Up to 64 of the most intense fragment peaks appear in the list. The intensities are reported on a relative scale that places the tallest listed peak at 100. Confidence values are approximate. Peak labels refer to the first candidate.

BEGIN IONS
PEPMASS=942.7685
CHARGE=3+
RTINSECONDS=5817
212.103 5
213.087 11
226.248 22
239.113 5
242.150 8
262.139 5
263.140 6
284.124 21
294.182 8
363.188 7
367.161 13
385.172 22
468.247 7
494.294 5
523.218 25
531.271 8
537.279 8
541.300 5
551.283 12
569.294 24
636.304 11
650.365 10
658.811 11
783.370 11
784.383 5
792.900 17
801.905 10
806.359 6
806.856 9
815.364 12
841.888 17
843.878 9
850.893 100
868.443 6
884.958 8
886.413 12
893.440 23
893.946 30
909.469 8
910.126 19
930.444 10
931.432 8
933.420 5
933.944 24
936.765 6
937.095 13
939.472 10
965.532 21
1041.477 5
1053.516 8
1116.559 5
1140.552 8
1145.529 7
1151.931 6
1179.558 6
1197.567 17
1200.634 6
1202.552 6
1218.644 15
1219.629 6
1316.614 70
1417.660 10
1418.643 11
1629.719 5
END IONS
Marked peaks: y2 +DK 262.139 | y3 +T 363.188 | y4 +C(+57.02) 523.218 | y5 +I 636.304 | y6 +F 783.370 | y7 +F 930.444 | y9 +SQ 1145.529 | y10 +G 1202.552 | y12 +TN(+0.98) 1418.643 | y14 +PN 1629.719 | y14++ 815.364 | y15++ +G 843.878 | b2 +HT 239.113 | b6 537.279 | b7 +L 650.365 | b9 +SM 868.443 | b10 +A 939.472 | b11 +N 1053.516 | b12 +S 1140.552 | b13 +G 1197.567 | y8-NH3 1041.477 | y14-H2O++ 806.359 | y14-NH3++ 806.856 | b13-H2O 1179.558 | precursor-H2O+++ 936.765 | precursor-NH3+++ 937.095 | int AGI 242.150
Sequence: HTGAGILSMANSGPNTN(+0.98)GSQFFIC(+57.02)TDK (prob. 0.70) / HTGAGILSMANSGPN(+0.98)TNGSQFFIC(+57.02)TDK (prob. 0.25)
The doubt is over which residue is modified.
Taxon: Arabidopsis thaliana

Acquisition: The analysed material came from Arabidopsis thaliana. Sample conditions: strain: Col-0; genotype: wild type; material: shoot; treatment: abscisic acid (ABA); dose: 50 µM; time: 90 min; extract: phosphopeptide enrichment (HAMMOC). The digestion used trypsin. Measured on Q Exactive (HCD).